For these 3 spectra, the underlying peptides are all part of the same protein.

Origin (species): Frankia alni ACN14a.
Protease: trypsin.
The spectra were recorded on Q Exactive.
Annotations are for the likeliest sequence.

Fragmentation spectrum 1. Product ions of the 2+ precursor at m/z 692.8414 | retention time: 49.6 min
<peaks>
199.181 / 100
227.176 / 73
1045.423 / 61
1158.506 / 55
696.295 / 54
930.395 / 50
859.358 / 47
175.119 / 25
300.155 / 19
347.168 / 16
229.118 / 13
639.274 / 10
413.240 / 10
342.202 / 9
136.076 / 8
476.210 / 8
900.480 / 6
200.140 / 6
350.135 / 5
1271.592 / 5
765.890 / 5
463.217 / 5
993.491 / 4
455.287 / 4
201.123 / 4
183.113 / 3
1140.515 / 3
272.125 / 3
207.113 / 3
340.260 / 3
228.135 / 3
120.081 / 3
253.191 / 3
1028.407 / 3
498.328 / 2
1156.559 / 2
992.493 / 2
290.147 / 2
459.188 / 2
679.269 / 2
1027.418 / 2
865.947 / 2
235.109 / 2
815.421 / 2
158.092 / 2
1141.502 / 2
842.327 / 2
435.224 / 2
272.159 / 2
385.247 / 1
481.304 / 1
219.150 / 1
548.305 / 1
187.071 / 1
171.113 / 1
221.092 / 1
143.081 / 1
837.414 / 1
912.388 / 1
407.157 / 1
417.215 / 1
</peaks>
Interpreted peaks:
a2: 199.18
b2: 227.18
y9: 1045.42
y10: 1158.51
y6: 696.30
y8: 930.40
y7: 859.36
y1: 175.12
LDA internal: 300.16
y3: 347.17
LD internal: 229.12
y5: 639.27
LLDA internal: 413.24
LLD internal: 342.20
Y immonium: 136.08
y4: 476.21
DAY internal: 350.14
y11: 1271.59
LDAY internal: 463.22
b4: 455.29
LD-CO internal: 201.12
AY-CO internal: 207.11
b3: 340.26
y2: 290.15
y4-NH3: 459.19
y6-NH3: 679.27
y9-H2O: 1027.42
AY internal: 235.11
y1-NH3: 158.09
y7-NH3: 842.33
DA internal: 187.07
YG internal: 221.09
y8-H2O: 912.39
DAYG internal: 407.16
Top hit: LLLDAYGYEGDR
How sure: firm, 99%
Other candidates: -

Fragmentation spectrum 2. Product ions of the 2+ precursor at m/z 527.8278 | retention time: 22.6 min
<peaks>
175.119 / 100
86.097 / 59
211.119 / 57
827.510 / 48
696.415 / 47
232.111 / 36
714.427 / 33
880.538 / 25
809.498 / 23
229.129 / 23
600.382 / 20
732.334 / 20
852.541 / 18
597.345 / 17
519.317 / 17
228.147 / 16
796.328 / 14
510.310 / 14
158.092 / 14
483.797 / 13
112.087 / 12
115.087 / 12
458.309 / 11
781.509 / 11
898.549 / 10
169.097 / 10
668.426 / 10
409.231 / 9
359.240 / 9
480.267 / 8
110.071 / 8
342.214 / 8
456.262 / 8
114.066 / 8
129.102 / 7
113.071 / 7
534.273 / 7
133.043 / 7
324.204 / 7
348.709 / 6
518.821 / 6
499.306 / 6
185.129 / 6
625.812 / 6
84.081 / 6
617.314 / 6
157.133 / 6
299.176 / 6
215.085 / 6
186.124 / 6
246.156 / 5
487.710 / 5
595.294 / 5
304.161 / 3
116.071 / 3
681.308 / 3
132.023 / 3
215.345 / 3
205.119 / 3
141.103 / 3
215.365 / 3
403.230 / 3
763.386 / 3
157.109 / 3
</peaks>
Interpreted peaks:
y1: 175.12
L/I immonium: 86.10
b2-NH3: 211.12
y8: 827.51
b7: 696.42
y7: 714.43
b9: 880.54
b8: 809.50
y2-NH3: 229.13
y6: 600.38
a9: 852.54
b6: 597.35
parent-NH3++: 519.32
b2: 228.15
y1-NH3: 158.09
y9-NH3++: 483.80
R-NH3 immonium: 112.09
y4: 458.31
a8: 781.51
y3: 359.24
y3-NH3: 342.21
b3-NH3: 324.20
b7++: 348.71
parent-H2O++: 518.82
IA internal: 185.13
IA-CO internal: 157.13
b6++: 299.18
y2: 246.16
y1-H2O: 157.11
Top hit: ARLNAAVIAR
How sure: firm, 99%
Other candidates: -

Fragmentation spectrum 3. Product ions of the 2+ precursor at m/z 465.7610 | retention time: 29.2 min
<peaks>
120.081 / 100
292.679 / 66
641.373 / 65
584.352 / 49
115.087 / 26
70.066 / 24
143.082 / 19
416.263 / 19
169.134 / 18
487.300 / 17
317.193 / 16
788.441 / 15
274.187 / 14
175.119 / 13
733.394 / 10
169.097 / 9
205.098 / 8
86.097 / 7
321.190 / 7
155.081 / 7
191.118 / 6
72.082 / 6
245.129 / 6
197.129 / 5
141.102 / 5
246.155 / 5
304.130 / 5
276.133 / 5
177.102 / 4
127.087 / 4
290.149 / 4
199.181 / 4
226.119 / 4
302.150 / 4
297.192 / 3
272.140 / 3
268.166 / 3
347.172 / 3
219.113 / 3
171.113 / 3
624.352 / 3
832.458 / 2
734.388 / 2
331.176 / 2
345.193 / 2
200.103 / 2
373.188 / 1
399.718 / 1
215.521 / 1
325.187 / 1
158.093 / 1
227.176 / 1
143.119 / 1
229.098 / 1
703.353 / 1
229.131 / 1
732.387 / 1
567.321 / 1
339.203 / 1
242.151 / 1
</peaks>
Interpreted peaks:
F immonium: 120.08
y6++: 292.68
y7: 641.37
y6: 584.35
a2: 115.09
P immonium: 70.07
b2: 143.08
y4: 416.26
y5: 487.30
y3: 317.19
y8: 788.44
y1: 175.12
PA internal: 169.10
FG internal: 205.10
y7++: 321.19
GP internal: 155.08
AF-CO internal: 191.12
V immonium: 72.08
PA-CO internal: 141.10
y2: 246.16
AFG internal: 276.13
FG-CO internal: 177.10
GP-CO internal: 127.09
b3: 290.15
GPA internal: 226.12
FGP internal: 302.15
b3-H2O: 272.14
PAV internal: 268.17
b4: 347.17
AF internal: 219.11
AV internal: 171.11
y7-NH3: 624.35
AFGP internal: 373.19
GPAV internal: 325.19
y1-NH3: 158.09
AV-CO internal: 143.12
y2-NH3: 229.13
y6-NH3: 567.32
PAVA internal: 339.20
AVA internal: 242.15
Top hit: AAFGPAVAAR
How sure: firm, 99%
Other candidates: -

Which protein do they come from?
TfxG-like immunity protein against TfxA-like peptides (FRAAL3947, Q0RIS6).

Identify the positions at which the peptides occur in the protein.
LLLDAYGYEGDR (172-183), AAFGPAVAAR (184-193), ARLNAAVIAR (194-203).

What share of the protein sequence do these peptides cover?
Sequence coverage: 32/232 residues, 14%.